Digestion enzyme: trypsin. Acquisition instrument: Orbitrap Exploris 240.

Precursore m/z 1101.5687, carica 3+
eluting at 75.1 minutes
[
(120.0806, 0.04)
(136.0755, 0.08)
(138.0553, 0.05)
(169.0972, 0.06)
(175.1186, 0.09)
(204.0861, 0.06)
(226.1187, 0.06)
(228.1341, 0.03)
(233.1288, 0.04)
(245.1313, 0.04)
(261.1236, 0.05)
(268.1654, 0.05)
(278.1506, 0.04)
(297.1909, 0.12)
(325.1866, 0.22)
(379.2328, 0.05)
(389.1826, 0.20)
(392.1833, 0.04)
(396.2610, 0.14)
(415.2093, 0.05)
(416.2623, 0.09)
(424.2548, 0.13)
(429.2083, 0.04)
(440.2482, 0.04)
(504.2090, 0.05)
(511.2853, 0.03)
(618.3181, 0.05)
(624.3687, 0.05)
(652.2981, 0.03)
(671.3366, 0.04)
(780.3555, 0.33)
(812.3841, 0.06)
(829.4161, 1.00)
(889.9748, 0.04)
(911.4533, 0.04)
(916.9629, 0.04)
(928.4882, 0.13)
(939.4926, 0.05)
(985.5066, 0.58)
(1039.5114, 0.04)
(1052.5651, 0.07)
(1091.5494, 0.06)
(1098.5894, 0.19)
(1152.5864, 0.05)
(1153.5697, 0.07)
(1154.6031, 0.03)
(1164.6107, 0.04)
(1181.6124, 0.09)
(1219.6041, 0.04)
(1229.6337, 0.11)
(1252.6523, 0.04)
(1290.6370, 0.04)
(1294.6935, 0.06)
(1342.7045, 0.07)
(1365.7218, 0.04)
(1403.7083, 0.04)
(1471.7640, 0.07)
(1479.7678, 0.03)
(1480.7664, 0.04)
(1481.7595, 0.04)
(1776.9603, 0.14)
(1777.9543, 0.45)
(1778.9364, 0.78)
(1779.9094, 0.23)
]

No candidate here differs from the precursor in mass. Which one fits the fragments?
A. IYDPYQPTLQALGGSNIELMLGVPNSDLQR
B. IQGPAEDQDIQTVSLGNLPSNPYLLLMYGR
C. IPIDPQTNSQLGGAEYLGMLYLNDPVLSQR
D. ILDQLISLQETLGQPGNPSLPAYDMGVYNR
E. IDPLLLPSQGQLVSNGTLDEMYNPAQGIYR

IYDPYQPTLQALGGSNIELMLGVPNSDLQR, candidate A. Matches (b and y ions) = 18 for A, 1 for B, 2 for C, 1 for D and 1 for E.

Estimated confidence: 99%
Interpreted peaks:
175.1186	y1
416.2623	y3
618.3181	y5
829.4161	y7
415.2093	y7++
928.4882	y8
985.5066	y9
1098.5894	y10
1229.6337	y11
1342.7045	y12
1471.7640	y13
392.1833	b3
652.2981	b5
780.3555	b6
1091.5494	b9
1219.6041	b10
1290.6370	b11
1403.7083	b12
812.3841	y7-NH3
911.4533	y8-NH3
1154.6031	y22-NH3++
226.1187	QP internal
228.1341	NI internal
233.1288	PY-CO internal
245.1313	LM internal
261.1236	PY internal
389.1826	PYQ internal
440.2482	QPTL internal
504.2090	DPYQ internal
511.2853	PTLQA internal
624.3687	PTLQAL internal
136.0755	imm. Y